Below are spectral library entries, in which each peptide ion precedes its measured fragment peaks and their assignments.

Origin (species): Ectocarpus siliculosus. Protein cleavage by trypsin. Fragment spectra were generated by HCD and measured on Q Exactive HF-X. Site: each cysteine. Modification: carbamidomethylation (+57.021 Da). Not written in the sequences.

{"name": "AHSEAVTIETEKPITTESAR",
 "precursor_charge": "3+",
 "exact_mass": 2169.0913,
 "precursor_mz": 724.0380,
 "peakList": [[166.062, 7], [166.086, 37], [175.119, 17, "y1"], [181.108, 15, "a2"], [192.077, 18], [209.103, 66, "b2"], [234.146, 8], [240.135, 11], [247.111, 17], [249.160, 88], [275.208, 9], [277.155, 18], [296.135, 10, "b3"], [321.176, 20], [341.143, 10], [344.192, 8], [364.151, 33], [437.737, 9, "y8++"], [463.217, 13], [501.785, 7, "y9++"], [535.314, 7], [585.244, 14], [595.282, 10, "b6"], [617.321, 7], [621.320, 13], [650.334, 7], [664.325, 12, "y6"], [678.316, 8, "b7-H2O"], [696.333, 10, "b7"], [700.366, 12], [700.692, 18], [706.355, 20], [712.359, 11], [718.035, 18, "p-H2O+++"], [778.397, 8], [788.414, 16, "y14++"], [791.410, 7, "b8-H2O"], [837.902, 12], [838.443, 10], [845.909, 14], [846.409, 38], [870.449, 8], [873.467, 8, "y16++"], [874.463, 100, "y8"], [893.426, 10], [894.426, 12], [937.989, 9, "y17++"], [938.474, 16], [949.494, 8], [961.455, 12], [972.504, 7, "y18-H2O++"], [981.506, 50, "y18++"], [1002.561, 13, "y9"], [1008.450, 10], [1009.451, 23], [1131.598, 8, "y10"], [1151.481, 7], [1152.461, 7], [1168.488, 23], [1169.484, 73], [1232.650, 12, "y11"], [1237.583, 8], [1238.584, 11], [1361.693, 12, "y12"]]}
P(correct): 0.99

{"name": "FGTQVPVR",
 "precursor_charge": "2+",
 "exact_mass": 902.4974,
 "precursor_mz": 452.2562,
 "peakList": [[70.066, 45, "immonium P"], [72.082, 57, "immonium V"], [74.061, 11, "immonium T"], [84.045, 12, "immonium Q-NH3"], [84.082, 24], [86.097, 91], [101.072, 9, "immonium Q"], [102.056, 9], [104.053, 31], [110.072, 13], [120.081, 100, "immonium F"], [127.087, 11], [129.103, 52], [130.087, 32], [131.118, 11], [136.076, 25], [141.102, 6], [147.113, 52], [155.082, 13], [157.134, 6], [159.076, 5], [168.066, 5], [169.098, 9], [175.119, 33, "y1"], [177.103, 13, "a2"], [185.129, 5], [186.124, 5], [189.069, 5], [197.092, 24], [197.127, 5], [199.109, 6], [205.098, 21, "b2"], [212.103, 11], [227.102, 5], [230.114, 12], [249.123, 6], [260.197, 10], [284.123, 5], [294.143, 7], [305.162, 5], [311.172, 10], [341.210, 5, "y6-H2O++"], [351.204, 7], [353.692, 16], [369.717, 20, "y7-H2O++"], [371.241, 54, "y3"], [393.688, 31], [416.191, 5, "b4-H2O"], [419.193, 6], [434.739, 5], [443.252, 6, "p-H2O++"], [447.188, 7], [470.309, 29, "y4"], [480.278, 10], [561.345, 5], [581.343, 5, "y5-NH3"], [591.315, 6], [598.370, 13, "y5"], [609.329, 7], [661.396, 7], [699.414, 8, "y6"], [706.377, 6], [756.440, 12, "y7"], [773.340, 6]]}
P(correct): 0.99